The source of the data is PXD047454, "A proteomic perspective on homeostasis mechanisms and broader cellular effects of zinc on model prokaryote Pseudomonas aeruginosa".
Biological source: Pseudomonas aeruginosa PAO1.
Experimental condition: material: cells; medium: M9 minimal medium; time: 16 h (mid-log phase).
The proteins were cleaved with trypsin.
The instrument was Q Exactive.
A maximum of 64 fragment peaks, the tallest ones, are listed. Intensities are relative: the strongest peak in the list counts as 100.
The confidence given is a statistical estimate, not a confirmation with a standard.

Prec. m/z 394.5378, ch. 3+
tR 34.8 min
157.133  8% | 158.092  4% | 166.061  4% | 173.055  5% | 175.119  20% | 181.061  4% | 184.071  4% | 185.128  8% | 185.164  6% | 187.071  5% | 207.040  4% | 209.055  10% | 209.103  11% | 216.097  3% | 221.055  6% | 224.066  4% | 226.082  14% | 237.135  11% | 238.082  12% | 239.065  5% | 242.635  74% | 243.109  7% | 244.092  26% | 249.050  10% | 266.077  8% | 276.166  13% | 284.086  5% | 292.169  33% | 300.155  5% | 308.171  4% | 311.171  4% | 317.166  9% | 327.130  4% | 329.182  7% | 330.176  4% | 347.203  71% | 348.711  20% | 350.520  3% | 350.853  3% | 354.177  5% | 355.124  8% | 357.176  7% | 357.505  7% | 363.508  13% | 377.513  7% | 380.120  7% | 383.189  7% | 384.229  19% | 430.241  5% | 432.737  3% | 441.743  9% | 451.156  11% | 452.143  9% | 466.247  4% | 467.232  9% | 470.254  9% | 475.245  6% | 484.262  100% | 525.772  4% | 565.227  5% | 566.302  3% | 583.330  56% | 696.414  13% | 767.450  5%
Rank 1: NQGDALVHATR
Estimated confidence: 99%
Modifications: none | Molecular formula: C48H80N18O17 | Calculated mass: 1180.5949 Da | Precursor mass error: -2.8 ppm | Matched intensity: 74% | Order taken from the database: N1-Q2
Fragment assignments: 484.262 (y4), 242.635 (y4^2), 347.203 (y3), 583.330 (y5), 292.169 (y5^2), 244.092 (GDA internal), 348.711 (y6^2), 175.119 (y1), 384.229 (y7^2), 226.082 (b2-17), 696.414 (y6), 276.166 (y2), 237.135 (VH internal), 209.103 (HA internal), 441.743 (y8^2), 467.232 (y4-17), 470.254 (y9^2), 185.128 (AL internal), 157.133 (AL-28 internal), 243.109 (b2), 357.176 (GDAL internal), 300.155 (DAL internal), 173.055 (GD internal), 767.450 (y7), 187.071 (DA internal), 525.772 (y10-17^2), 308.171 (VHA internal), 466.247 (y4-18), 330.176 (y3-17), 158.092 (y1-17), 566.302 (y5-17), 432.737 (y8-18^2)